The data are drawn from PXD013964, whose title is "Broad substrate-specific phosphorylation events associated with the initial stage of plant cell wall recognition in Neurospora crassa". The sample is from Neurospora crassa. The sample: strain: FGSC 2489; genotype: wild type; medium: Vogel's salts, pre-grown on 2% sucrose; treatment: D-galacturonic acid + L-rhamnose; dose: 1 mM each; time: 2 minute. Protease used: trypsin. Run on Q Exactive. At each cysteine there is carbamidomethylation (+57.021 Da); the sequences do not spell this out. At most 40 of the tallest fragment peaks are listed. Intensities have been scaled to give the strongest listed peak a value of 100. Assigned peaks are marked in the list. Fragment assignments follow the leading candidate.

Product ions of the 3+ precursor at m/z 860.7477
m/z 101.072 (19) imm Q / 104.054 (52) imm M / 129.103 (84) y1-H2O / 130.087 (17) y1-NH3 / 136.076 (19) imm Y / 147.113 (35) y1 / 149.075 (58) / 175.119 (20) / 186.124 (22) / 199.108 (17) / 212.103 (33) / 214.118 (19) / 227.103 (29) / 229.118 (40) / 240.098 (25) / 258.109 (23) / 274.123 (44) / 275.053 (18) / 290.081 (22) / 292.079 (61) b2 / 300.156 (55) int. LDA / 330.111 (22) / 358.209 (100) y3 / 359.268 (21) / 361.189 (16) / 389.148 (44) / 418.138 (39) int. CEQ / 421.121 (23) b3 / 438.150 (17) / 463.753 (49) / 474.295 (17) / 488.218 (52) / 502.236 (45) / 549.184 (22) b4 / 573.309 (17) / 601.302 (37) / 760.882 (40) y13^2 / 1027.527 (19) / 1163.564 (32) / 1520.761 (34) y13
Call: MCEQILDAVPETEKTNYSLPNK
Estimated probability: 90%
Modified residues: only the fixed ones
Error: -1.3 ppm
Protein match: Uricase (NCU07853, Q7SBV5)
Location: 234-255
Organism: Neurospora crassa
Residues whose order the peaks leave open: M1-C2, I5-V9, P10-L19, P20-N21